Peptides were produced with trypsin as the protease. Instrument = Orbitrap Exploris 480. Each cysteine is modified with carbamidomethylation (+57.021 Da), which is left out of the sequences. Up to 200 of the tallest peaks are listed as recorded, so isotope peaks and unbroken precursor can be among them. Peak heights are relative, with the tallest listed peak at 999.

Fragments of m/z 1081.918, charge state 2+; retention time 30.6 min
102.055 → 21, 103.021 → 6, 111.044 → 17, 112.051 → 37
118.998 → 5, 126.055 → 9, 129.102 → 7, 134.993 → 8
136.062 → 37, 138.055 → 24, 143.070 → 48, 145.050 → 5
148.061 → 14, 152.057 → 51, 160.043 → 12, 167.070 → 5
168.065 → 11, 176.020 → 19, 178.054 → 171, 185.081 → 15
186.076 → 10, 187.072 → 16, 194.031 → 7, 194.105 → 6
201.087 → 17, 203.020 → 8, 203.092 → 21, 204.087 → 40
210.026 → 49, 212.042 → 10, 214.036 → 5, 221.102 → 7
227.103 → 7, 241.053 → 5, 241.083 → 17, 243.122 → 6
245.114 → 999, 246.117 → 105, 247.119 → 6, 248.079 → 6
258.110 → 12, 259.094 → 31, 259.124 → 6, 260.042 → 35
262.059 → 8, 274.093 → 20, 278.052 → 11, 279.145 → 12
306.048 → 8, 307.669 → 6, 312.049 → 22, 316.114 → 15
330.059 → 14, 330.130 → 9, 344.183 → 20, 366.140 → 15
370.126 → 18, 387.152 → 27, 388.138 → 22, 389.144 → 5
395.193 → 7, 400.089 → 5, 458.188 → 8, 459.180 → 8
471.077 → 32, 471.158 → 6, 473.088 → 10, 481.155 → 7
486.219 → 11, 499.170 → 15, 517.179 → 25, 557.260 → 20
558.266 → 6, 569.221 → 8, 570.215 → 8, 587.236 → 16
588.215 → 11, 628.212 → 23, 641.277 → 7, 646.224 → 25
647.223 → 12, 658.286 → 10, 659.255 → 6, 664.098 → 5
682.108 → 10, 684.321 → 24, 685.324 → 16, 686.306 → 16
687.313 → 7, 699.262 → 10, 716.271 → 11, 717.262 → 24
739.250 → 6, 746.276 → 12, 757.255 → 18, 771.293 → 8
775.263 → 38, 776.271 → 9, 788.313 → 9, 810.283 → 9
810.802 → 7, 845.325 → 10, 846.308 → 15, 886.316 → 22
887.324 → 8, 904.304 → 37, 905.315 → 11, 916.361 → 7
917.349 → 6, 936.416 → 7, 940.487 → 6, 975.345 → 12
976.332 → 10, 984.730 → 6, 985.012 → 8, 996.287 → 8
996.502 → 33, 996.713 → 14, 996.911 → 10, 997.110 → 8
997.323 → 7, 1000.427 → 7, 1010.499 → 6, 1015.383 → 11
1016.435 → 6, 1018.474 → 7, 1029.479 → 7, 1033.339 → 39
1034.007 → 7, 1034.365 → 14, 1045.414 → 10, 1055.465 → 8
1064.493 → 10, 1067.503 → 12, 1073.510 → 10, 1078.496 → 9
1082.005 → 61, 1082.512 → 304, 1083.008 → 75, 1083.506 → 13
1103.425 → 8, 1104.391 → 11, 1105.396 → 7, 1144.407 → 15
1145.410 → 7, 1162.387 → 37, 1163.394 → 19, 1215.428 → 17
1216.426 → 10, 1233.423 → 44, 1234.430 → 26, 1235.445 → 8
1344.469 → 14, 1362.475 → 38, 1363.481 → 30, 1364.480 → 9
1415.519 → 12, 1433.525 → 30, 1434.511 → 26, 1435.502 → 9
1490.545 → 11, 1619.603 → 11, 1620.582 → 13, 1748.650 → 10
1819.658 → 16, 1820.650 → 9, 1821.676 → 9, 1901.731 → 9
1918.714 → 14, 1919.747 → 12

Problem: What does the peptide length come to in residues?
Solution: Number of residues: 19.

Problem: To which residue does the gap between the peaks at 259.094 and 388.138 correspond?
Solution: The spacing of 129.044 matches glutamate (E), whose residue mass is 129.043.

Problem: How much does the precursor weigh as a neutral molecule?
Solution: 2161.821 Da = 2 × (m/z − 1.00728).

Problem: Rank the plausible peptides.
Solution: EEEEEEEEEAEAGEEAVPE
P(correct): 0.99

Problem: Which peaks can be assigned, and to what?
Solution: a1 = 102.055; y1 = 148.061; int GE = 187.072; int EA = 201.087; y2-H2O = 227.103; b2-H2O = 241.083; y2 = 245.114; y2 13C = 246.117; y2 13C2 = 247.119; int EAG = 258.110; b2 = 259.094; int GEE = 316.114; int EEA = 330.130; y3 = 344.183; b3-H2O = 370.126; int EAGE = 387.152; b3 = 388.138; b3 13C = 389.144; b4-H2O = 499.170; b4 = 517.179; b5-H2O = 628.212; b5 = 646.224; b5 13C = 647.223; b6-H2O = 757.255; b6 = 775.263; b6 13C = 776.271; b7 = 904.304; b7 13C = 905.315; b8 = 1033.339; b9 = 1162.387; b9 13C = 1163.394; b10-H2O = 1215.428; b10-H2O 13C = 1216.426; b10 = 1233.423; b10 13C = 1234.430; b11-H2O = 1344.469; b11 = 1362.475; b11 13C = 1363.481; b11 13C2 = 1364.480; b12-H2O = 1415.519; b12 = 1433.525; b13 = 1490.545; b14 = 1619.603; b15 = 1748.650; b16 = 1819.658; b16 13C = 1820.650; b17 = 1918.714

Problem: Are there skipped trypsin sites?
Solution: None were missed.

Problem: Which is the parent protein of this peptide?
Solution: Chromogranin-A (CHGA, P10645), residues 228 to 246.

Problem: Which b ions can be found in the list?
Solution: b2, b3, b4, b5, b6, b7, b8, b9, b10, b11, b12, b13, b14, b15, b16 and b17.

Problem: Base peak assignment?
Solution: That's y2 at m/z 245.114, in other words the last 2 residues (PE), charge 1+.